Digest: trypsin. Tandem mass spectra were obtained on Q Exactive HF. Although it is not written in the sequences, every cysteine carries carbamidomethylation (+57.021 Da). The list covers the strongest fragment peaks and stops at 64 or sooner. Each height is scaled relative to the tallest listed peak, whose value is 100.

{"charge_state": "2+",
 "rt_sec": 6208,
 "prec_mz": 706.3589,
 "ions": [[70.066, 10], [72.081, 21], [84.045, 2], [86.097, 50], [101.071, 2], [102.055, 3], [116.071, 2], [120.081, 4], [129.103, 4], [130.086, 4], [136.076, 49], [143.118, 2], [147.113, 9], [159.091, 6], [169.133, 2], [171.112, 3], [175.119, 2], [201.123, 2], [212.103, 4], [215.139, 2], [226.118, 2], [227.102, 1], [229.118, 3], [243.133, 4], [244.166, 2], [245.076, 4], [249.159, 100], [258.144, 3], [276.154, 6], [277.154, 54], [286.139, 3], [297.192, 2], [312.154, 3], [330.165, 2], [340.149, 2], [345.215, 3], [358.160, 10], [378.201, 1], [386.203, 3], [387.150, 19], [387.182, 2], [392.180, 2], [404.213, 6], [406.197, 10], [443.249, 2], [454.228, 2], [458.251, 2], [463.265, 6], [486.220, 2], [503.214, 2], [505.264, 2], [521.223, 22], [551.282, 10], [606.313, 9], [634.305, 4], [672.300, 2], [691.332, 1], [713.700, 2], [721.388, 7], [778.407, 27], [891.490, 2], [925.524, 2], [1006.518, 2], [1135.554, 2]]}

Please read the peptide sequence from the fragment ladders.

The uncharged mass of the precursor at m/z 706.3589 (2+) is 1410.703 Da.

y series, C-terminal residue first, counted from water plus a proton (19.018):
y1 147.113: +128.095 = K
y2 276.154: +129.041 = E
y3 404.213: +128.059 = Q
y4 551.282: +147.069 = F
y6 721.388: +170.106 = tentatively A + V, or G + L/I, order unknown
y7 778.407: +57.019 = G
y8 891.490: +113.083 = L/I
y9 1006.518: +115.028 = D
y10 1135.554: +129.036 = E
Beyond the last y ion, up to the whole peptide (MH+): 276.16 = tentatively L/I + Y, order unknown

Beginning at a proton (1.007), read the b ions from the N-terminus:
b2 277.154: +276.147 = tentatively L/I + Y, order unknown
b3 406.197: +129.043 = E
b4 521.223: +115.026 = D
b5 634.305: +113.082 = L/I
b6 691.332: +57.027 = G

Partial sequence: {276.147}EDLG{170.106}FQEK. Each L may be isoleucine.

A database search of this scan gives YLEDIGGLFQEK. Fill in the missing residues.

YL weighs 276.147, for the gap of 276.147.
GL weighs 170.106, for the gap of 170.106.
Peptide mass: 1410.703 Da (calculated).

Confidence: confident, 99%
Ion assignments: 84.045 = imm E-H2O | 86.097 = imm L/I | 101.071 = imm Q | 102.055 = imm E | 120.081 = imm F | 129.103 = y1-H2O | 130.086 = y1-NH3 | 136.076 = imm Y | 143.118 = internal-IG-CO | 147.113 = y1 | 171.112 = internal-IG | 201.123 = internal-DI-CO | 215.139 = internal-LE-CO | 229.118 = internal-DI | 243.133 = internal-LE | 245.076 = internal-ED | 249.159 = a2 | 258.144 = y2-H2O | 276.154 = y2 | 277.154 = b2 | 286.139 = internal-DIG | 340.149 = internal-LED-H2O | 358.160 = internal-LED | 378.201 = a3 | 386.203 = y3-H2O | 404.213 = y3 | 406.197 = b3 | 503.214 = b4-H2O | 521.223 = b4 | 551.282 = y4 | 606.313 = a5 | 634.305 = b5 | 691.332 = b6 | 721.388 = y6 | 778.407 = y7 | 891.490 = y8 | 1006.518 = y9 | 1135.554 = y10